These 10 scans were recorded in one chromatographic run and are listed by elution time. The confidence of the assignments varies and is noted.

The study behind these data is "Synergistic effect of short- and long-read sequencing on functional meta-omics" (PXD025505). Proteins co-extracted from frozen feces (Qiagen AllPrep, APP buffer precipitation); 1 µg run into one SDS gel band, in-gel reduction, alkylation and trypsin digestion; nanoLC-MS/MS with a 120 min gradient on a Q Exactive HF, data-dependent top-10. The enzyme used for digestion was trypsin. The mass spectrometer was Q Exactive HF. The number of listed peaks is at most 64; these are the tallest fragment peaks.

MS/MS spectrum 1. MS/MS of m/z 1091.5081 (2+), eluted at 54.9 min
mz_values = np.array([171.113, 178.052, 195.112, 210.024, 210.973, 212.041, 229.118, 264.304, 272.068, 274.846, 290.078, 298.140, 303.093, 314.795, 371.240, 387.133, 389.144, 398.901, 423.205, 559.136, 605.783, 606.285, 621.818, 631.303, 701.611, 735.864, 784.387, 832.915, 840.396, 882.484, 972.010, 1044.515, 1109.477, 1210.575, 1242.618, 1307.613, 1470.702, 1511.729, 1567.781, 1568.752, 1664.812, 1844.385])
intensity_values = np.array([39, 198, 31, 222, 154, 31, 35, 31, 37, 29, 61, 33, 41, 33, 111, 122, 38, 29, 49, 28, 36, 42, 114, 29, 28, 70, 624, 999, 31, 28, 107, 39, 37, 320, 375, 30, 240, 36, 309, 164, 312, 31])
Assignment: VEC[Carbamidomethyl]EPPPMPTC[Propionamide]SNGLQPVR
Assignment confidence: 0.35
Peak assignments: y3 at 371.24, y9 at 1044.52, y11 at 1242.62, y11²⁺ at 621.82, y13 at 1470.70, y13²⁺ at 735.86, y14 at 1567.78, y14²⁺ at 784.39, y15 at 1664.81, y15²⁺ at 832.92, b2 at 229.12, b3 at 389.14, int GL at 171.11, int PP at 195.11, int EC[Carbamidomethyl]-H2O at 272.07, int EC[Carbamidomethyl] at 290.08, int C[Carbamidomethyl]EP at 387.13, int PPPM at 423.21

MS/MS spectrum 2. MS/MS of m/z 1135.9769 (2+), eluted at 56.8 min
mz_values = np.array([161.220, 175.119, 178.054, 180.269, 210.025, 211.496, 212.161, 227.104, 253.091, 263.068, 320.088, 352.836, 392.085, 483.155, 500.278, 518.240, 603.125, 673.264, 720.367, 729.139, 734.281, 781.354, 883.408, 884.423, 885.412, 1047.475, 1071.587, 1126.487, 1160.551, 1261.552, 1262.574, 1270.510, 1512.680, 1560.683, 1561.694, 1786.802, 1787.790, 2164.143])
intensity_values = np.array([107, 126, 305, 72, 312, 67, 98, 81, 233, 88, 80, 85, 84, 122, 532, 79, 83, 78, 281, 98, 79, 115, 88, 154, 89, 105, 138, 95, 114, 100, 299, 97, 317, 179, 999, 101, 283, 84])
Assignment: YGM[Oxidation]DPEPSDTN[Deamidated]YYGYPVER via the M+1 peak
Assignment confidence: 0.75
Other possibilities: YGM[Oxidation]DPEPSDTNYYGYPVER via the M+2 peak 0.15
Deamidation and a 13C precursor both add about 1 Da.
Peak assignments (first sequence): y1 at 175.12, y4 at 500.28, y6 at 720.37, y10 at 1262.57, y13 at 1561.69, y13²⁺ at 781.35, y15 at 1787.79, b4 at 483.16, int PE at 227.10, int M[Oxidation]D at 263.07

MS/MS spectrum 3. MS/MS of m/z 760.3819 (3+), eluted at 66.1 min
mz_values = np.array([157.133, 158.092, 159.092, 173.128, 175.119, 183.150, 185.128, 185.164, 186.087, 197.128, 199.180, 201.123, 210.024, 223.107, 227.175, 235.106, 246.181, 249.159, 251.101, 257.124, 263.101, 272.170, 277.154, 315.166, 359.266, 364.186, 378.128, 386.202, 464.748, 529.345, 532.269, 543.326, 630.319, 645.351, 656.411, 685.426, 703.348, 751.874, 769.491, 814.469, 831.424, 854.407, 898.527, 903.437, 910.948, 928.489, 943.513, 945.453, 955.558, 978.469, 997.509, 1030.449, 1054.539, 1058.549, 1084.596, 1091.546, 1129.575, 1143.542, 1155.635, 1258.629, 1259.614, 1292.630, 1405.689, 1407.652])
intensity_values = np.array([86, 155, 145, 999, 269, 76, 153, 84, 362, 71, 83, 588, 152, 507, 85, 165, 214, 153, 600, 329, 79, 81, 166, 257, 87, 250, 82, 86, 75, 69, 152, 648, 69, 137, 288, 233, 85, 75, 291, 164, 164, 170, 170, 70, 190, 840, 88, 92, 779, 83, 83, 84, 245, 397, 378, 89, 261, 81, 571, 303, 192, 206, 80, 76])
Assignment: TVNAALSNTFGFGGHNAC[Carbamidomethyl]VIVK via the M+2 peak
Assignment confidence: 0.80
Other possibilities: TVNAALSN[Deamidated]TFGFGGHNAC[Carbamidomethyl]VIVK via the M+1 peak 0.05
Deamidation and a 13C precursor both add about 1 Da.
Peak assignments (first sequence): y2 at 246.18, y3 at 359.27, y9 at 997.51, y10 at 1054.54, y12 at 1258.63, y13 at 1405.69, y13²⁺ at 703.35, y16²⁺ at 854.41, y17²⁺ at 910.95, b2 at 201.12, b3 at 315.17, b4 at 386.20, a2 at 173.13, int NAA at 257.12

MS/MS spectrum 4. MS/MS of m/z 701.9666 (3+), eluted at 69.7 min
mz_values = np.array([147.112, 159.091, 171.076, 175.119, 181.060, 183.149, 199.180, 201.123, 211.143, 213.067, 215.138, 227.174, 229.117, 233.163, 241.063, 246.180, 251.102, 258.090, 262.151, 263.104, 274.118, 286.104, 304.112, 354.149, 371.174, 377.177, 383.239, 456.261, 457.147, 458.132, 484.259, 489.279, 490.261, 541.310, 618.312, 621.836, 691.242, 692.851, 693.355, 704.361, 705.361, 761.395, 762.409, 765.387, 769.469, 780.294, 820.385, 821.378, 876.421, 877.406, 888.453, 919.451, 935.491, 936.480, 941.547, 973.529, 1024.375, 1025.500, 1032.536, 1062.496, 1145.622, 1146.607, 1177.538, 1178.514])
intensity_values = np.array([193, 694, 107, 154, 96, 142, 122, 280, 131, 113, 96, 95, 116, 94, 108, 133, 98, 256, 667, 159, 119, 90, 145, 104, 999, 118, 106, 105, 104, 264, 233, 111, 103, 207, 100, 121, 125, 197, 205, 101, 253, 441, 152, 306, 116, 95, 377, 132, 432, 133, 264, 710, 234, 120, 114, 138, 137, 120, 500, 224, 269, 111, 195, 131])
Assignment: QC[Propionamide]GDFSAFDWDGYGTHVK
Assignment confidence: 0.70
Peak assignments: y1 at 147.11, y2 at 246.18, y3 at 383.24, y5 at 541.31, y6 at 704.36, y7 at 761.40, y8 at 876.42, y9 at 1062.50, y10 at 1177.54, b7 at 780.29, y5-H2O²⁺ at 262.15, b4-H2O at 457.15, b4-NH3 at 458.13, b6-H2O at 691.24, b9-H2O at 1024.38, immonium W at 159.09

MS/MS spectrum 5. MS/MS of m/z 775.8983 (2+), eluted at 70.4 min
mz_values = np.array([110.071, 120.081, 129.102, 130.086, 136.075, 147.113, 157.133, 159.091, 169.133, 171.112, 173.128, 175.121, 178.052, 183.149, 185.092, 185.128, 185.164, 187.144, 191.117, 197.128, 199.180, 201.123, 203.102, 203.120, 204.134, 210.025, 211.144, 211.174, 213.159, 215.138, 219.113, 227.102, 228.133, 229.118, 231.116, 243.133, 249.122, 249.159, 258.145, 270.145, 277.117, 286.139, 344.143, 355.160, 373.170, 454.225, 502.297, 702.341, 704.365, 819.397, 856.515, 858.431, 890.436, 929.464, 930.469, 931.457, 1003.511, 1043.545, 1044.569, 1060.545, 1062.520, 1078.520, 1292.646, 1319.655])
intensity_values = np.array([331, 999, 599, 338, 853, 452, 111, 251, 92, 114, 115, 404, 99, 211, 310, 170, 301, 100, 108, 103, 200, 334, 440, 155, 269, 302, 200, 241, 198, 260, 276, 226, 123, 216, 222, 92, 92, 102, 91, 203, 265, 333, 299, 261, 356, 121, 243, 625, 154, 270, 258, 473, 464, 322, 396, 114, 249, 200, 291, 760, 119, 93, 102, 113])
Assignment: TTTSVGLADAMNALGK via the M+1 peak
Assignment confidence: 0.75
Other possibilities: TTTSVGLADAMNAIGK via the M+1 peak 0.25
The I/L forms fit the peaks equally well.
Peak assignments (first sequence): y1 at 147.11, y2 at 204.13, y5 at 502.30, y7 at 704.37, y8 at 819.40, y9 at 890.44, y10 at 1003.51, y11 at 1060.55, b2 at 203.10, y1-H2O at 129.10, y1-NH3 at 130.09, b2-H2O at 185.09, b3-H2O at 286.14, b4-H2O at 373.17

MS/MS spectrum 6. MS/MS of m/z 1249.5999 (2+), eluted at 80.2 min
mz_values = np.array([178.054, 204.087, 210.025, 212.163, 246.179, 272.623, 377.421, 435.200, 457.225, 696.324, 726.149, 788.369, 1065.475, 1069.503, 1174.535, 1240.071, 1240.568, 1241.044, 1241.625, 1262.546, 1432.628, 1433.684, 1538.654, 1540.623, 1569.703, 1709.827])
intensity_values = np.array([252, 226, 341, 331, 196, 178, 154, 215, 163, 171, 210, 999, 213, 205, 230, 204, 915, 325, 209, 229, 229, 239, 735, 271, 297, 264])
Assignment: EIVDISGLTHGIGWC[Carbamidomethyl]APQQGAC[Carbamidomethyl]K via the M+1 peak
Assignment confidence: 0.90
Peak assignments: y4 at 435.20, y7 at 788.37, y11 at 1262.55, y13 at 1432.63, y14 at 1569.70, b4 at 457.23, b16 at 1709.83, y20-H2O²⁺ at 1069.50, prec-NH3²⁺ at 1240.57

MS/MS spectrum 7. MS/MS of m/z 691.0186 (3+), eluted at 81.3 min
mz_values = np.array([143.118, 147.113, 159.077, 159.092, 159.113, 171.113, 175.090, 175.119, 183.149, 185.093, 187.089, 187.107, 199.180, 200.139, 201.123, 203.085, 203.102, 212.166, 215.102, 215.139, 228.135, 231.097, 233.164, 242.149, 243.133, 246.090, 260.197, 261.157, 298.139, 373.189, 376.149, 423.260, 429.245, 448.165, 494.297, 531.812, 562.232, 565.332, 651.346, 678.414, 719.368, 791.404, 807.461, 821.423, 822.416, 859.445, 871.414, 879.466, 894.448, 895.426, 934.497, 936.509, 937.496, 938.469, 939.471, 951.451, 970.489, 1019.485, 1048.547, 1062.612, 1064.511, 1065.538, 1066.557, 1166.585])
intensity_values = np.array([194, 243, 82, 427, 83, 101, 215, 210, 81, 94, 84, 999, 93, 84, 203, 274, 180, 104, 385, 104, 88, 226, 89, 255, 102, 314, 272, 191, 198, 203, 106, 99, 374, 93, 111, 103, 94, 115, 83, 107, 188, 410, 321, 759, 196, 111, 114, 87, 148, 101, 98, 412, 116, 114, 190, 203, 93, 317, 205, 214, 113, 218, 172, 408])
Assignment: KAVEAGYWNLFTFNPANK via the M+1 peak
Assignment confidence: 0.50
Other possibilities: KAVEAGYWN[Deamidated]LFTFNPANK 0.30
Deamidation and a 13C precursor both add about 1 Da.
Peak assignments (first sequence): y1 at 147.11, y2 at 261.16, y4 at 429.25, y7 at 791.40, y8 at 938.47, b2 at 200.14, b7 at 719.37, b9 at 1019.49, b14²⁺ at 821.42, immonium W at 159.09, y8 M+1 at 939.47

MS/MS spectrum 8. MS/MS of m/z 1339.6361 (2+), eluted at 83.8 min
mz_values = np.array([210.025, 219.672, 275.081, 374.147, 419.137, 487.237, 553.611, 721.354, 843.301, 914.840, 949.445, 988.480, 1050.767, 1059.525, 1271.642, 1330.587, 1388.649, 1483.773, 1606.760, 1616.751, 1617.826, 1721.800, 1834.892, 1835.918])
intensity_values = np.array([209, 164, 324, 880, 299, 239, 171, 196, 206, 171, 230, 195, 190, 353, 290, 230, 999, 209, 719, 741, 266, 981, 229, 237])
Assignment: NC[Carbamidomethyl]VLMQDTVVEPNVELDC[Carbamidomethyl]VVTDK via the M+1 peak
Assignment confidence: 0.60
Peak assignments: y6 at 721.35, y12 at 1388.65, b2 at 275.08, b3 at 374.15, b4 at 487.24

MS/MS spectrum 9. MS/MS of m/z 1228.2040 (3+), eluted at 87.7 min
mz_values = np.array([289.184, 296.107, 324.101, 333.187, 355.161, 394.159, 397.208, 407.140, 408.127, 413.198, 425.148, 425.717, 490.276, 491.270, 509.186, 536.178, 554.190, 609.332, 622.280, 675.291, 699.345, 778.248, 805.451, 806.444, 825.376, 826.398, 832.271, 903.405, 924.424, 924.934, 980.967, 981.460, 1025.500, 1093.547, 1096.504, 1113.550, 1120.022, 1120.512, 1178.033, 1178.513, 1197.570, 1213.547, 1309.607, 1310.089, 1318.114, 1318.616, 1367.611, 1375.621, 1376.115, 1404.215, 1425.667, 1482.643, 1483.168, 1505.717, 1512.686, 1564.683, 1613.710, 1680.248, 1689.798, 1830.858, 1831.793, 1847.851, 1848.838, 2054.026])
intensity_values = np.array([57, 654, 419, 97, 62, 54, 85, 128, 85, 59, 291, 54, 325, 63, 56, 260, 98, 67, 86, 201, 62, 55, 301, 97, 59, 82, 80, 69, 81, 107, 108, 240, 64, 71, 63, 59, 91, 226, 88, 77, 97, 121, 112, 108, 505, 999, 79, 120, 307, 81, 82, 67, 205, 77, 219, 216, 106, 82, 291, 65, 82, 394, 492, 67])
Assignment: C[Carbamidomethyl]YTEYDVDPLADYDLPTHNSNTC[Carbamidomethyl]MPVLYGTR via the M+2 peak
Assignment confidence: 0.50
Other possibilities: C[Carbamidomethyl]YTEYDVDPLADYDLPTHNSN[Deamidated]TC[Carbamidomethyl]MPVLYGTR via the M+1 peak 0.25; C[Carbamidomethyl]YTEYDVDPLADYDLPTHN[Deamidated]SNTC[Carbamidomethyl]MPVLYGTR via the M+1 peak 0.25
Deamidation and a 13C precursor both add about 1 Da.
Peak assignments (first sequence): y3 at 333.19, y5 at 609.33, y7 at 805.45, y10 at 1197.57, y13 at 1512.69, y14²⁺ at 825.38, y16 at 1847.85, y16²⁺ at 924.42, y17²⁺ at 980.97, y19²⁺ at 1120.02, y23²⁺ at 1318.11, y24²⁺ at 1375.62, b2 at 324.10, b3 at 425.15, b4 at 554.19, b6 at 832.27, y23-NH3²⁺ at 1309.61, b3-H2O at 407.14, b4-H2O at 536.18, a2 at 296.11, int YTE at 394.16, int DPLA at 397.21, int TEYD at 509.19, int PLADYD at 675.29, y16²⁺ M+1 at 924.93, y17²⁺ M+1 at 981.46, y23²⁺ M+1 at 1318.62, y24²⁺ M+1 at 1376.12

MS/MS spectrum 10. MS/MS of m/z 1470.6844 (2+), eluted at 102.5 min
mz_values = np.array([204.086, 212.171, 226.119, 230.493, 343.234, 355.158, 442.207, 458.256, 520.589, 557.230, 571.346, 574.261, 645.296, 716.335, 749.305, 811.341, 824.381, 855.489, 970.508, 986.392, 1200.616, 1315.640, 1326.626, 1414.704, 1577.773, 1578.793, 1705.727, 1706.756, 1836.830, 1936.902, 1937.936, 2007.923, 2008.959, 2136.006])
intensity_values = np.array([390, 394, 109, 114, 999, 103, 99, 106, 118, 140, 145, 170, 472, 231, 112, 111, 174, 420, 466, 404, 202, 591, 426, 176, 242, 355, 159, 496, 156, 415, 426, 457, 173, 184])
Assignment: ESAPGTGFNAATEEYVDMVDNGILDPVK via the M+1 peak
Assignment confidence: 0.85
Peak assignments: y3 at 343.23, y4 at 458.26, y5 at 571.35, y8 at 855.49, y9 at 970.51, y11 at 1200.62, y12 at 1315.64, y13 at 1414.70, y14 at 1577.77, y17 at 1936.90, y18 at 2007.92, y25²⁺ at 1326.63, b11-NH3 at 986.39